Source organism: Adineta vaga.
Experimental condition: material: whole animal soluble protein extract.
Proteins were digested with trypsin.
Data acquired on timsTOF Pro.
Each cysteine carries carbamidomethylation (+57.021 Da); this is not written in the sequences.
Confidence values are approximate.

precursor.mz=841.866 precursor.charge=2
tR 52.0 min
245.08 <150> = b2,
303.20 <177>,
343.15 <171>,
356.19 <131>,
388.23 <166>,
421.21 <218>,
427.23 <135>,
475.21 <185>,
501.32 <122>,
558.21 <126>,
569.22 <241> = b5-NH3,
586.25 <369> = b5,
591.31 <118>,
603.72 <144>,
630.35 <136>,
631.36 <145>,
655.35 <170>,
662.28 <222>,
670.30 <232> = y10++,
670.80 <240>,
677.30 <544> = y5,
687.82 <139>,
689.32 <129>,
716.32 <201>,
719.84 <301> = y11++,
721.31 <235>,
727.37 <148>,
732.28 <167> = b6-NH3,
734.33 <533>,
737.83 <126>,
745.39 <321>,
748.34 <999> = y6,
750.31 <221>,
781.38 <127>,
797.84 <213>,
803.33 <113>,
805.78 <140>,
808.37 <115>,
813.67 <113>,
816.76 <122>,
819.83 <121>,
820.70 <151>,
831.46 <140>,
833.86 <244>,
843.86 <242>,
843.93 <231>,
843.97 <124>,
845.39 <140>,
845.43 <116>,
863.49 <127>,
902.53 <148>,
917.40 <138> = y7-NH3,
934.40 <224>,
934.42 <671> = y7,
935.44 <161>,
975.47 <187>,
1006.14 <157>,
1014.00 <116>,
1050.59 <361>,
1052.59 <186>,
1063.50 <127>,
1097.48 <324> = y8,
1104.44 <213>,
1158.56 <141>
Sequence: DEVNQYWANCDIR
Confidence: 99%
Runners-up: none close
Modified residues: only the fixed ones
Matched intensity: 31%
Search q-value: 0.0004
Observed mass: 1681.717 Da